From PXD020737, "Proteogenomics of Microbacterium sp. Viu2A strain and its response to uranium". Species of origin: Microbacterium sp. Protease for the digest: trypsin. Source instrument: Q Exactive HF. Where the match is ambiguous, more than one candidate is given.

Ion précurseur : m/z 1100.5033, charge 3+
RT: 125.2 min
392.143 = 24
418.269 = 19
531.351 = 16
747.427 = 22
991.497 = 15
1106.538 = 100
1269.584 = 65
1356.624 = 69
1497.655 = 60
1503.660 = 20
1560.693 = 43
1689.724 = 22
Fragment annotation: 418.269 [y4]; 531.351 [y5]; 747.427 [y7]; 991.497 [y9]; 1269.584 [y11]; 1356.624 [y12]; 1503.660 [y13]; 1560.693 [y14]; 1689.724 [y15]; 1106.538 [b10]; 1497.655 [b13]; 392.143 [int FED]
Best candidate: LSNGHLSSYFFEDIEGFSYDEDSELTGLK
Match confidence: probable
Error: +1.5 ppm | Explained intensity: 100% | Bonds covered: 11 of 28 | Observed mass: 3298.488 Da